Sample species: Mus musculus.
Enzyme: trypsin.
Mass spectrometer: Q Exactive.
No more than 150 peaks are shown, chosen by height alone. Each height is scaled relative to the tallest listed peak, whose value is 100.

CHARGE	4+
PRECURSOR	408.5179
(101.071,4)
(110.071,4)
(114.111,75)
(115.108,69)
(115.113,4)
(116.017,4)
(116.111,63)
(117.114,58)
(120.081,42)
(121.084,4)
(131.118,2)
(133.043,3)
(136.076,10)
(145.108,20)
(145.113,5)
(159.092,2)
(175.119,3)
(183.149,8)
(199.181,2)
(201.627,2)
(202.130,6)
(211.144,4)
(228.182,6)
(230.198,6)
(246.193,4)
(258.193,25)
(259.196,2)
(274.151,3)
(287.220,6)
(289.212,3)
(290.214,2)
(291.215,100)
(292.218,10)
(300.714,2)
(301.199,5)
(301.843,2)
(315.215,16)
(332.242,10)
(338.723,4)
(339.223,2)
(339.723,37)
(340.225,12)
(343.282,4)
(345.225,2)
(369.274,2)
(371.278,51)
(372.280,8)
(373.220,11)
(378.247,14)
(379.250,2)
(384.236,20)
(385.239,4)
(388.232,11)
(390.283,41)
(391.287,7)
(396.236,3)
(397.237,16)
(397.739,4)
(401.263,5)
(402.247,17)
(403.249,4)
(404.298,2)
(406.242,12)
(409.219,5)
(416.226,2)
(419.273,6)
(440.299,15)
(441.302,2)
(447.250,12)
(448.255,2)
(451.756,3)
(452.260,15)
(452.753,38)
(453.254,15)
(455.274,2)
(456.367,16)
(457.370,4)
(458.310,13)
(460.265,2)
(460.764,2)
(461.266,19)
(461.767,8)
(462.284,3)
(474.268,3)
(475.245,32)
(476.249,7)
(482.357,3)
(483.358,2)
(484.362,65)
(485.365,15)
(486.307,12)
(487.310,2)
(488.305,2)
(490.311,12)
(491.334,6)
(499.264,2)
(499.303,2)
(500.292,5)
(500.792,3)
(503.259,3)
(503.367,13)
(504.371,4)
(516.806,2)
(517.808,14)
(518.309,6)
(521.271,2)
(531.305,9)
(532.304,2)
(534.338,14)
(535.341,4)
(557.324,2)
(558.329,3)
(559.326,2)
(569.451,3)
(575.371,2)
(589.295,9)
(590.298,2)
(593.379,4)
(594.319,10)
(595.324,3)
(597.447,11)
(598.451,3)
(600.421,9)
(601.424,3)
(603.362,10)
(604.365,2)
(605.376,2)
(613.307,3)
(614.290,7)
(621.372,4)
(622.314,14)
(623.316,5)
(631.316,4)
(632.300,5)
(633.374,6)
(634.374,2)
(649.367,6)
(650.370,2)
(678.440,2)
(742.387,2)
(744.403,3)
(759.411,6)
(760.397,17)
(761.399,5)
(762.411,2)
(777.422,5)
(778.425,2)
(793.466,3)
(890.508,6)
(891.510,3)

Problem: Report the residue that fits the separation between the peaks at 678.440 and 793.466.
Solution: The separation is 115.026, consistent with aspartate (D) at residue mass 115.027.

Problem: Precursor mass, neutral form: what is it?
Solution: First m/z − 1.00728, then × 4: 1630.042 Da.

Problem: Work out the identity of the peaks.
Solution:
ion	m/z
y1 +K[+144.1021]	291.215
y2 +D	406.242
y3 +K[+144.1021]	678.440
y3++	339.723
y4 +D	793.466
y4++	397.237
y5++ +Q	461.266
y6++ +L	517.808
b1 +[+144.1021]-L	258.193
b2 +L	371.278
b3 +L	484.362
b4 +L	597.447
y2-H2O	388.232
y5-H2O++	452.260
y5-NH3++	452.753
a1	230.198
a2	343.282
a3	456.367
a4	569.451
internal-DK[+144.1021]D	503.259
internal-QDK[+144.1021]D	631.316
Imm-Q	101.071
tag ion	145.108
tag reporter	114.111
tag reporter	115.108
tag reporter	115.113
tag reporter	116.111
tag reporter	117.114
b1 isotope	259.196
y1 isotope	292.218
y3++ isotope	340.225
b2 isotope	372.280
y4++ isotope	397.739
y5-NH3++ isotope	453.254
a3 isotope	457.370
y5++ isotope	461.767
b3 isotope	485.365
y6++ isotope	518.309
b4 isotope	598.451

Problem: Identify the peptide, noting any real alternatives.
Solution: [+144.1021]-LLLLLQDK[+144.1021]DK[+144.1021] (almost certain)

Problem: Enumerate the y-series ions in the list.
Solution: y1, y2, y3, y4, y5 and y6.

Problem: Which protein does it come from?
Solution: Outer dense fiber protein 2 (Odf2, A3KGV1), residues 307 to 316; the same sequence is also encoded elsewhere (other genes: 1).